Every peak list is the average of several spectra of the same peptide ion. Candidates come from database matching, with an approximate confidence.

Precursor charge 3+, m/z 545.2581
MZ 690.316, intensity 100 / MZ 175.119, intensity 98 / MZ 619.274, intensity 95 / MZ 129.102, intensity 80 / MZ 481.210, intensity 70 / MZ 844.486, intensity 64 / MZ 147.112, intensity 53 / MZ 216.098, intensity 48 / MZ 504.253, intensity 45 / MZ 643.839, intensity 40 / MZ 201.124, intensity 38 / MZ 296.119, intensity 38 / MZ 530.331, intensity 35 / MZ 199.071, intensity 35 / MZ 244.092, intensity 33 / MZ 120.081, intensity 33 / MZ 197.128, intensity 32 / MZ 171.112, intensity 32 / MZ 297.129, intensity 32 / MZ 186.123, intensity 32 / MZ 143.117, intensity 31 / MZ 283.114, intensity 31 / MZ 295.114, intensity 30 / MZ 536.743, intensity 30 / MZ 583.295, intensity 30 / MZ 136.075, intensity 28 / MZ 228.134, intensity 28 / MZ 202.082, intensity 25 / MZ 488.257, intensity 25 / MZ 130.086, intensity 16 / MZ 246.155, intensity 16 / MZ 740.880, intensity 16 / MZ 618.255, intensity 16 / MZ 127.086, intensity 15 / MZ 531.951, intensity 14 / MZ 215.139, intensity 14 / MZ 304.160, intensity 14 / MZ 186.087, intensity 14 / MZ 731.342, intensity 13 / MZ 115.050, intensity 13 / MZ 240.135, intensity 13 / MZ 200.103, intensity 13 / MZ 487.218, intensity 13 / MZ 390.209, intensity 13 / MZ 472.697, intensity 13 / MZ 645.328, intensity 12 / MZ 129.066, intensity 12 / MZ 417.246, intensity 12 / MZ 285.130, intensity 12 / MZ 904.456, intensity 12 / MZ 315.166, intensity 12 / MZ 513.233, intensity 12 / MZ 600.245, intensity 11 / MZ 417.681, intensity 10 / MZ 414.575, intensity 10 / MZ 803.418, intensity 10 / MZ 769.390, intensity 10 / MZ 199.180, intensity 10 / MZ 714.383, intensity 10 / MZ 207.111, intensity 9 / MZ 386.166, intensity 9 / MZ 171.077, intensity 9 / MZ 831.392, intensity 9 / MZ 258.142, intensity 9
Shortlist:
1. QEQTMLNVADNSGAR (prob. 99%)
Mods: none; Molecular formula: C64H108N22O26S; Monoisotopic mass: 1632.7526 Da; Matched intensity: 28%; Bonds covered: 10 of 14; Organism: Escherichia coli; Stretches of unproven order: Q1-Q3, N7-V8, S12-G13
Assignments: [(690.316, "y7"), (175.119, "y1"), (619.274, "y6"), (216.098, "internal SGA"), (504.253, "y5"), (246.155, "y2"), (618.255, "b5"), (731.342, "b6"), (487.218, "b4"), (390.209, "y4"), (600.245, "b5-H2O"), (386.166, "b3")]

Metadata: Derived from Escherichia coli. Which fragmentation method? HCD.